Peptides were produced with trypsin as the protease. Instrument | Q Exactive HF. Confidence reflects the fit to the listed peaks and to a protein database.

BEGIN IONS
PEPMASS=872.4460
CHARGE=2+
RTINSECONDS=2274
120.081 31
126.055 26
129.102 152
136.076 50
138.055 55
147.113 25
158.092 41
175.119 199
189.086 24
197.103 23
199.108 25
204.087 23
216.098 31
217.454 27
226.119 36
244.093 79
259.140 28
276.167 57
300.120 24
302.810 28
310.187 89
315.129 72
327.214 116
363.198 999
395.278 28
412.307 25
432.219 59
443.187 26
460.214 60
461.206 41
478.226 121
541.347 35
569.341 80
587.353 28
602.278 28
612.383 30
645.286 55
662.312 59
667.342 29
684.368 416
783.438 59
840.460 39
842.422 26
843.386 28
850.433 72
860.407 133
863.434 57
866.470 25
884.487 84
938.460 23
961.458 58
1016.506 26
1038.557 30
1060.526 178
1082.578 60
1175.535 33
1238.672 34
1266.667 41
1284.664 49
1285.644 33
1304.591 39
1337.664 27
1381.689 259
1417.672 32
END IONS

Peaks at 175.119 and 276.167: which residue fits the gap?
The difference is 101.048, which corresponds to threonine (T), residue mass 101.048.

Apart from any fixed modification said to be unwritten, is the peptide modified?
No, nothing to report.

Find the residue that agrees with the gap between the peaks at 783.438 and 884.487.
The residue matching the gap of 101.049 is threonine (T), residue mass 101.048.

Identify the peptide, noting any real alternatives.
IGRIEDVTPTPSDSTR
Probability: 0.99

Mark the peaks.
y1+: 175.119
y2+: 276.167
y3+: 363.198
y4+: 478.226
y6+: 662.312
y8+: 860.407
y9+: 961.458
y10+: 1060.526
y12+: 1304.591
y13+: 1417.672
b3+: 327.214
b5+: 569.341
b6+: 684.368
b7+: 783.438
b8+: 884.487
b10+: 1082.578
b12+: 1266.667
b13+: 1381.689
y1-NH3+: 158.092
y2-NH3+: 259.140
y4-H2O+: 460.214
y4-NH3+: 461.206
y6-NH3+: 645.286
y8-NH3+: 843.386
b3-NH3+: 310.187
b6-NH3+: 667.342
b8-H2O+: 866.470
a5+: 541.347
a12+: 1238.672
prec-H2O++: 863.434
int. ST: 189.086
int. TP: 199.108
int. PSD: 300.120

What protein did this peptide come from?
Uncharacterized protein (CAN33_007450, A0A505IAZ9, Aspergillus niger), residues 125 to 140; the same sequence is also encoded elsewhere (other genes: 2).

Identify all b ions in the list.
b3, b5, b6, b7, b8, b10, b12 and b13.